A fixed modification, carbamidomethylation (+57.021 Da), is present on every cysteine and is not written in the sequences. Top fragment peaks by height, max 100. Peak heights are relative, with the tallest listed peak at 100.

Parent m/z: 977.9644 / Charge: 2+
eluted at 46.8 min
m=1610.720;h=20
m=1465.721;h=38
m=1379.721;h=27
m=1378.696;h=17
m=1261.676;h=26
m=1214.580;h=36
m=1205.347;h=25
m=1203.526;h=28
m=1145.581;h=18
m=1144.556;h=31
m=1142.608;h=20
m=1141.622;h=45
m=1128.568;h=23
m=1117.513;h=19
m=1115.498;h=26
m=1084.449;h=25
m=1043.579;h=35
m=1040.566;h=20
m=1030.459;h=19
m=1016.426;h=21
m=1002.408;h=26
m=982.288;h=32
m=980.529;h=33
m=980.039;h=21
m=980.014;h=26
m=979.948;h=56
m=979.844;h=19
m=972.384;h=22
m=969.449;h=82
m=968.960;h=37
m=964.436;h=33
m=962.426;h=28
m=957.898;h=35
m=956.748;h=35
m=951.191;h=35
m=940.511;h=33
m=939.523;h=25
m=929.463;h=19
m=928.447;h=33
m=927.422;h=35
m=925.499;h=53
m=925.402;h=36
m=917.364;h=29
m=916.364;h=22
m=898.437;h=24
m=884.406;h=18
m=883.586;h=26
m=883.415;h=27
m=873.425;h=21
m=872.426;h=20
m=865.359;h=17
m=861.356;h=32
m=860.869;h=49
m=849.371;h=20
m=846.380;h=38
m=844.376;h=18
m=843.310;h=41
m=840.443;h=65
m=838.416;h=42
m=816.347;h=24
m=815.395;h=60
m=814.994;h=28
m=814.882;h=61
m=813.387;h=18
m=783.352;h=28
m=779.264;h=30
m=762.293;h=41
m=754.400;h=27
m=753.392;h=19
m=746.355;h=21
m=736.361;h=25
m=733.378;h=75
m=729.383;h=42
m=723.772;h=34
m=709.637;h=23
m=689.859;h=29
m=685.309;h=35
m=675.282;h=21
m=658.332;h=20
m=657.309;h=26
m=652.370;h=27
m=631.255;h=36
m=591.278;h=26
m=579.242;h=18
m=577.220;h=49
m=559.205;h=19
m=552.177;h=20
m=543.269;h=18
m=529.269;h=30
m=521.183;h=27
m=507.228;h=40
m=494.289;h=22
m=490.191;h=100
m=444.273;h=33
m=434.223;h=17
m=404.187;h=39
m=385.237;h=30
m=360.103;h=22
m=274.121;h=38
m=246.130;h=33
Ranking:
1. LCSESPENVVSTTGFSIK (0.90)
Modifications: only the fixed ones; Calculated mass: 1953.9354 Da; Error: -10.8 ppm; Share of listed intensity explained: 23%; Cleavages seen: 8 of 17; Observed mass: 1953.914 Da
What each peak is:
a_2	246.130
b_2	274.121
b_4	490.191
y_4	494.289
b_5-18	559.205
b_5	577.220
y_6	652.370
y_13^2	689.859
y_14^2	733.378
y_8	840.443
b_8	917.364
y_9	939.523
prec-18^2	968.960
prec-17^2	969.449
b_9	1016.426
b_10	1115.498
y_13	1378.696
y_14	1465.721

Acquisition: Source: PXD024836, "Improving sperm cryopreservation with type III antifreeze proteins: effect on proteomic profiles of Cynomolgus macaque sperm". The sample: organism: Macaca fascicularis; material: sperm. Proteins were subjected to digestion with trypsin. Data were collected on timsTOF Pro.